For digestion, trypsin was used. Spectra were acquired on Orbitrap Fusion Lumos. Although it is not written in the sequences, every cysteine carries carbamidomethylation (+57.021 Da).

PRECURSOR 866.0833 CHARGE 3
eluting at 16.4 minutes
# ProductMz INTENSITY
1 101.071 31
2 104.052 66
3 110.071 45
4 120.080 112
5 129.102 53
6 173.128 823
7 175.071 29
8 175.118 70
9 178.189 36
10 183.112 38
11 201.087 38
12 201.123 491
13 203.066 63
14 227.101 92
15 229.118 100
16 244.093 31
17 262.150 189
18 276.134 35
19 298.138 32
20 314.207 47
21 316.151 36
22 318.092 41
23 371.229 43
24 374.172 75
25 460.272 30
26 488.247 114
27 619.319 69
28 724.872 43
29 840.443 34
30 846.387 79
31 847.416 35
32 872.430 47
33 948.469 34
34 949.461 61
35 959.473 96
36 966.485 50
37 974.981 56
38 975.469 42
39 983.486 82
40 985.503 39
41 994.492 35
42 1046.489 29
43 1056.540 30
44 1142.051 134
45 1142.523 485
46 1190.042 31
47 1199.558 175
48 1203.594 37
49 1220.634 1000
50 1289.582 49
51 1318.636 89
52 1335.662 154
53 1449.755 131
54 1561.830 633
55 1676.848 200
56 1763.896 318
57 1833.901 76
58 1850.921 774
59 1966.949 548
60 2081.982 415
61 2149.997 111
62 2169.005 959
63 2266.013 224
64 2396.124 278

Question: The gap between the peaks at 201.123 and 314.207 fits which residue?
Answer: The match is leucine or isoleucine (L/I): gap 113.084, residue mass 113.084.

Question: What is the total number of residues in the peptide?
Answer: Length: 24 residues.

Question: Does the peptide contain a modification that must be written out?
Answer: No modifications to list.

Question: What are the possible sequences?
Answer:
1. SLLDSDDSSDLLDFALSASRPESR [99%]

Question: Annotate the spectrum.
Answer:
immonium F 120.08
a2 173.13
SS internal 175.07
y1 175.12
b2-H2O 183.11
b2 201.12
DS internal 203.07
PE internal 227.10
LD internal 229.12
y2 262.15
LDS-H2O internal 298.14
b3 314.21
LDS internal 316.15
DSD internal 318.09
y3-NH3 374.17
y4 488.25
y13 2+ 724.87
y8-NH3 872.43
y18 2+ 983.49
y9-NH3 985.50
b20-NH3 2+ 1046.49
y10-NH3 1056.54
y22-NH3 2+ 1190.04
y11-NH3 1203.59
y11 1220.63
y12-NH3 1318.64
y12 1335.66
y14 1561.83
y15 1676.85
y16 1763.90
y17-NH3 1833.90
y17 1850.92
y20-H2O 2150.00
y21-NH3 2266.01
y22 2396.12

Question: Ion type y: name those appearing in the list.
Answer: y1, y2, y4, y11, y12, y13, y14, y15, y16, y17, y18 and y22.